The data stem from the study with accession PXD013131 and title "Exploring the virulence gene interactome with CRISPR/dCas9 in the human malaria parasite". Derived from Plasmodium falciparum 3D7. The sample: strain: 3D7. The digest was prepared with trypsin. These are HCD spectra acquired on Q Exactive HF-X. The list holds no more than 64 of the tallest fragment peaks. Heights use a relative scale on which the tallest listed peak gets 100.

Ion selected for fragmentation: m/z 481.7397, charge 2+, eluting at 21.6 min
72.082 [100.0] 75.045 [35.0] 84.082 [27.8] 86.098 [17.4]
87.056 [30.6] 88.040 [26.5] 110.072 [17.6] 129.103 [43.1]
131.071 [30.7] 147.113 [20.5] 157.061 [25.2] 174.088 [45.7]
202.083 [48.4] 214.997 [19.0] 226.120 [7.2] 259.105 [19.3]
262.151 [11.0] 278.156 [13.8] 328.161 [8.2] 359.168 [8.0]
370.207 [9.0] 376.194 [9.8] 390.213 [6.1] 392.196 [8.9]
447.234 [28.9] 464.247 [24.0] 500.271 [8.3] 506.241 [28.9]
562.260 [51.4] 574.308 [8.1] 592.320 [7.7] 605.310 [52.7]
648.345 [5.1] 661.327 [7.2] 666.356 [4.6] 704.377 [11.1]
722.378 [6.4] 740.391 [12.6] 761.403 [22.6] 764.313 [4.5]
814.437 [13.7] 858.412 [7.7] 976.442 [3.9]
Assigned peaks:
Imm-V	72.082
Imm-K-NH3	84.082
a1	87.056
y1-H2O	129.103
y1	147.113
a2	174.088
b2	202.083
b3	259.105
y2	278.156
internal-VNN	328.161
y3	392.196
y4	506.241
y5	605.310
y6	704.377
y7	761.403
Peptide: NSGVVNNMK
Certainty: 0.99
Formula: C38H67N13O14S; Error: -0.3 ppm; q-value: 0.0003; Protein: PRE-binding protein (PF3D7_1011800, Q8IJS7); Organism: Plasmodium falciparum; Observed mass: 961.465 Da; Order not shown by the fragments: N1-S2